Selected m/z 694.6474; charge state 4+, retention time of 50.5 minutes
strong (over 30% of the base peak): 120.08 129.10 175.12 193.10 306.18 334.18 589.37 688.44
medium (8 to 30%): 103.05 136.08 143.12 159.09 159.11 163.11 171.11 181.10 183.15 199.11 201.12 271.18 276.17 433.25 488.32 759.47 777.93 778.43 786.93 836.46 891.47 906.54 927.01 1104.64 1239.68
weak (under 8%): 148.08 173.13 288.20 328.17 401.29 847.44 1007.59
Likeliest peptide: (+57.02)-YLVFKPLREPGQSVPTFAVTSLLR
Estimated probability: 0.75
Neutral mass: 2774.560 Da
What each peak is: [(120.08, "imm(F)"), (136.08, "imm(Y)"), (143.12, "int(AV-28)"), (171.11, "int(AV)"), (173.13, "int(VT-28)"), (175.12, "y1"), (181.10, "int(PT-18)"), (193.10, "a1"), (199.11, "int(PT)"), (201.12, "int(VT)"), (271.18, "y2-17"), (276.17, "int(FK)"), (288.20, "y2"), (306.18, "a2"), (334.18, "b2"), (401.29, "y3"), (433.25, "b3"), (488.32, "y4"), (589.37, "y5"), (688.44, "y6"), (759.47, "y7"), (777.93, "b13-18^2"), (778.43, "b13-17^2"), (786.93, "b13^2"), (836.46, "b14^2"), (906.54, "y8"), (1007.59, "y9"), (1104.64, "y10")]

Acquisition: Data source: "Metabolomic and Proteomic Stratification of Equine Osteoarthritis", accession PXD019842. The biological source of the sample is Equus caballus. Experimental condition: material: synovial fluid; extract: native (no depletion). Enzyme: trypsin. Instrument: Q Exactive.